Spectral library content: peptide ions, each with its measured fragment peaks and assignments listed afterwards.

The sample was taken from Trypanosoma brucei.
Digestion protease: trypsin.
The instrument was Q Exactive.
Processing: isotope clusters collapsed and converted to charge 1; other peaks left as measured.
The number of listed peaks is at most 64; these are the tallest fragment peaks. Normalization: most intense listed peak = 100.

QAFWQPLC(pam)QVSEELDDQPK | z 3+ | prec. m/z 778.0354
[1671.787,8] <y14>
[1287.599,8] <y11>
[1270.568,8] <y11-NH3>
[1159.547,27] <y10>
[1060.480,100] <y9>
[1046.529,6]
[1045.484,5] <b8>
[973.447,22] <y8>
[871.446,23] <b7>
[853.426,7]
[844.405,29] <y7>
[826.388,7] <y7-H2O>
[758.362,18] <b6>
[715.363,31] <y6>
[661.309,67] <b5>
[644.289,18] <b5-NH3>
[643.298,16] <b5-H2O>
[612.318,11] <internal PLC(pam)QV>
[602.278,23] <y5>
[533.253,16] <b4>
[516.226,17] <b4-NH3>
[513.247,31] <internal QPLC(pam)>
[488.235,9]
[487.250,19] <y4>
[462.214,8] <internal FWQ>
[422.228,4]
[408.225,10]
[402.178,5] <internal C(pam)QV>
[385.193,9] <internal PLC(pam)>
[372.223,11] <y3>
[355.197,16] <y3-NH3>
[354.212,8] <y3-H2O>
[347.171,30] <b3>
[346.123,7] <internal SEE>
[334.155,11] <internal FW>
[315.146,16] <internal WQ>
[306.160,5] <internal FW-CO>
[303.113,26] <internal C(pam)Q>
[280.165,6]
[244.166,37] <y2>
[244.093,5] <internal DQ>
[229.118,4] <internal LD>
[226.155,6] <y2-H2O>
[217.082,11] <internal SE>
[212.042,11]
[211.145,8] <internal PL>
[200.140,4]
[200.103,9] <b2>
[194.031,9]
[192.080,7]
[189.087,6] <internal SE-CO>
[183.149,16] <internal PL-CO>
[176.020,8]
[172.108,5] <a2>
[159.092,25] <immonium W>
[147.113,7] <y1>
[147.059,27]
[136.076,4]
[130.032,9]
[129.103,10] <y1-H2O>
[120.081,17] <immonium F>
[118.999,12]
[104.017,9]
[101.071,13] <a1>
Conf.: high, 90%